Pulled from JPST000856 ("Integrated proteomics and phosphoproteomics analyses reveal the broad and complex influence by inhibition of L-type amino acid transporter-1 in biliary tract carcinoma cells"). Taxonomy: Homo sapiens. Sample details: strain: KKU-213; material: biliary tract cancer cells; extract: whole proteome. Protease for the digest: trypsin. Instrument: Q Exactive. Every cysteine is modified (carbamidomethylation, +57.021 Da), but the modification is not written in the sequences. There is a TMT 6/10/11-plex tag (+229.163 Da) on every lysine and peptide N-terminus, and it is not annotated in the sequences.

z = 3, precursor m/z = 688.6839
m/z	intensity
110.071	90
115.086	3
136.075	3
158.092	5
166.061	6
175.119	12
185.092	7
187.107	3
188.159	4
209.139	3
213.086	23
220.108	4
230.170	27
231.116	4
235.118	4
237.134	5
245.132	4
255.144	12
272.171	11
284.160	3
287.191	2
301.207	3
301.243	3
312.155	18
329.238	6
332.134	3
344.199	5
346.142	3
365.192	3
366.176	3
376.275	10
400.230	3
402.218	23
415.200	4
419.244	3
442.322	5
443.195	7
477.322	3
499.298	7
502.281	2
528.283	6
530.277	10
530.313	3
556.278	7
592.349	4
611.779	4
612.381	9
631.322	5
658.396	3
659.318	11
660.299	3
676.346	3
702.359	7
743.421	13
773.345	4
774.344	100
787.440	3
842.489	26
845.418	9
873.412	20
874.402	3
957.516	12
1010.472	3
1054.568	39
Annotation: 110.071 is immonium H; 158.092 is y1-17; 175.119 is y1; 185.092 is internal PD-28; 209.139 is internal VH-28; 213.086 is internal PD; 230.170 is cleaved tag; 231.116 is internal VM; 235.118 is internal HP; 237.134 is internal VH; 245.132 is internal ML; 255.144 is y2-17; 272.171 is y2; 287.191 is b1; 312.155 is internal PDV; 344.199 is internal VML; 346.142 is internal DVM; 400.230 is y3; 402.218 is b2; 443.195 is internal PDVM; 499.298 is y4; 502.281 is a3; 530.277 is b3; 556.278 is internal PDVML; 611.779 is b9^2; 612.381 is y5; 631.322 is a4; 659.318 is b4; 743.421 is y6; 774.344 is b5; 842.489 is y7; 845.418 is a6; 873.412 is b6; 957.516 is y8; 1010.472 is b7; 1054.568 is y9
Best candidate: GDQEN(deam)VHPDVMLVQPR (confidence 99%)
Calculated mass: 2063.0309 Da
Precursor error: -0.5 ppm
Intensity explained: 83%
Cleavages seen: 15 of 15
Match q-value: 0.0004
Protein match: Importin subunit beta-1 (KPNB1, Q14974)
Position in protein: 778-793
Organism: Homo sapiens
Precursor neutral mass: 2063.030 Da
Residues whose order the peaks leave open: none